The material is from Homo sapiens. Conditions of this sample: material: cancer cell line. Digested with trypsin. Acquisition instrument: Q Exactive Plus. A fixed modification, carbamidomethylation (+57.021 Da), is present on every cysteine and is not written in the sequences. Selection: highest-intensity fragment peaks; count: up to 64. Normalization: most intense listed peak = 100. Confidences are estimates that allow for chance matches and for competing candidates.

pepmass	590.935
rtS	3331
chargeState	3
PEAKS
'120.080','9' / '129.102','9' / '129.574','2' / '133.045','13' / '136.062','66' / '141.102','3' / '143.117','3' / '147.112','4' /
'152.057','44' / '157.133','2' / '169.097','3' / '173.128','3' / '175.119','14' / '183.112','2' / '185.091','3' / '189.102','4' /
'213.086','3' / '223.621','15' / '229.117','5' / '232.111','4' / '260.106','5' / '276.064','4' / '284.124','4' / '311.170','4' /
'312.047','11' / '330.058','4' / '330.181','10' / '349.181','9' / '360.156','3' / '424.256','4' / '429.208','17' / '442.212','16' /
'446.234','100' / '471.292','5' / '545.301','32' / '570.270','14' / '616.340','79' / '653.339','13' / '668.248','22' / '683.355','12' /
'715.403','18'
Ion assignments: {"446.234": "y4", "616.340": "y6", "545.301": "y5", "668.248": "b5", "715.403": "y7", "429.208": "y4-NH3", "442.212": "b4-H3PO4", "223.621": "y4(2+)", "175.119": "y1", "570.270": "b5-H3PO4", "683.355": "b6-H3PO4", "349.181": "y3", "260.106": "b2", "229.117": "int(LD)", "276.064": "int(DC)", "232.111": "a2", "185.091": "int(PS)"}
Matches: {"MQS[Phospho]LQLDCVAVPSSR": 0.99}
Mods: phosphorylation on S3 | Elemental formula: C69H120N21O27PS2 | Calculated monoisotopic mass: 1769.7842 Da | Matched intensity: 62% | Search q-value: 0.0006 | Organism: Homo sapiens | Neutral mass: 1769.783 Da | Residues whose order the peaks leave open: M1-Q2, S3-Q5, L6-C8